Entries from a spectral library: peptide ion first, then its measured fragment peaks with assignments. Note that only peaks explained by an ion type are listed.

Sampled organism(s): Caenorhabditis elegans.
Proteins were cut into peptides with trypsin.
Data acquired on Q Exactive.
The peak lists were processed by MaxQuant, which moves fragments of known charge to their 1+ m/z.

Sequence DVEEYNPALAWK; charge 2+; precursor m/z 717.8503
```text
m/z 187.1073 intensiteit 100 a2
m/z 685.4049 intensiteit 48 y6
m/z 215.1024 intensiteit 34 b2
m/z 962.5071 intensiteit 24 y8
m/z 147.1122 intensiteit 17 y1
m/z 259.0919 intensiteit 15 EE internal
m/z 333.1919 intensiteit 15 y2
m/z 344.1436 intensiteit 11 b3
m/z 404.2296 intensiteit 10 y3
m/z 799.4457 intensiteit 9 y7
m/z 169.0970 intensiteit 8 PA internal
m/z 1220.5948 intensiteit 8 y10
m/z 278.1131 intensiteit 6 YN internal
m/z 231.0983 intensiteit 4 EE-CO internal
m/z 1091.5515 intensiteit 4 y9
m/z 241.0815 intensiteit 3 EE-H2O internal
m/z 141.1018 intensiteit 3 PA-CO internal
```
Probability: 99%

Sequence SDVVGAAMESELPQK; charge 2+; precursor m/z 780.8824
```text
m/z 372.2236 intensiteit 100 y3
m/z 302.1346 intensiteit 56 b3
m/z 1160.5535 intensiteit 44 y11
m/z 1032.5099 intensiteit 16 y9
m/z 961.4737 intensiteit 14 y8
m/z 485.3059 intensiteit 11 y4
m/z 830.4199 intensiteit 11 y7
m/z 203.0665 intensiteit 11 b2
m/z 226.1180 intensiteit 9 PQ internal
```
Probability: 99%

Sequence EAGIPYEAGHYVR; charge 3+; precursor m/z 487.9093
```text
m/z 831.4077 intensiteit 100 y7
m/z 175.1189 intensiteit 88 y1
m/z 173.0915 intensiteit 79 a2
m/z 546.2632 intensiteit 74 y9^2+
m/z 702.3649 intensiteit 72 y6
m/z 201.0873 intensiteit 65 b2
m/z 994.4643 intensiteit 35 y8
```
Probability: 99%

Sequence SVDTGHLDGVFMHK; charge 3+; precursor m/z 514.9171
```text
m/z 159.1127 intensiteit 100 a2
m/z 1356.6332 intensiteit 19 y12
m/z 284.1715 intensiteit 13 y2
m/z 411.1621 intensiteit 13 DTGH internal
m/z 187.1076 intensiteit 13 b2
m/z 946.4803 intensiteit 11 y8
m/z 147.1121 intensiteit 11 y1
m/z 266.1609 intensiteit 8 y2-H2O
m/z 718.3723 intensiteit 6 y6
m/z 833.3945 intensiteit 5 y7
m/z 562.2849 intensiteit 3 y4
m/z 621.3144 intensiteit 3 y11^2+
m/z 542.2726 intensiteit 2 y9^2+
```
Probability: 99%

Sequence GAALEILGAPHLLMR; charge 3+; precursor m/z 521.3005
```text
m/z 766.4398 intensiteit 100 y6
m/z 894.4945 intensiteit 54 y8
m/z 1007.5828 intensiteit 50 y9
m/z 200.1030 intensiteit 43 b3
m/z 175.1188 intensiteit 16 y1
m/z 532.3249 intensiteit 16 y4
m/z 447.7574 intensiteit 12 y8^2+
m/z 419.2416 intensiteit 10 y3
m/z 313.1870 intensiteit 9 b4
m/z 285.1926 intensiteit 9 a4
m/z 335.1957 intensiteit 6 y5^2+
m/z 669.3880 intensiteit 6 y5
m/z 242.1489 intensiteit 5 LGA internal
m/z 314.1698 intensiteit 4 ALE internal
m/z 306.1584 intensiteit 4 y2
m/z 442.2268 intensiteit 3 b5
```
Probability: 99%

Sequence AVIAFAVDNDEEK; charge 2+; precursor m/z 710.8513
```text
m/z 284.1956 intensiteit 100 b3
m/z 143.1174 intensiteit 61 a2
m/z 1066.4536 intensiteit 57 y9
m/z 1137.4980 intensiteit 44 y10
m/z 919.4012 intensiteit 40 y8
m/z 171.1122 intensiteit 35 b2
m/z 848.3643 intensiteit 24 y7
m/z 355.2355 intensiteit 24 b4
m/z 634.2700 intensiteit 20 y5
```
Probability: 99%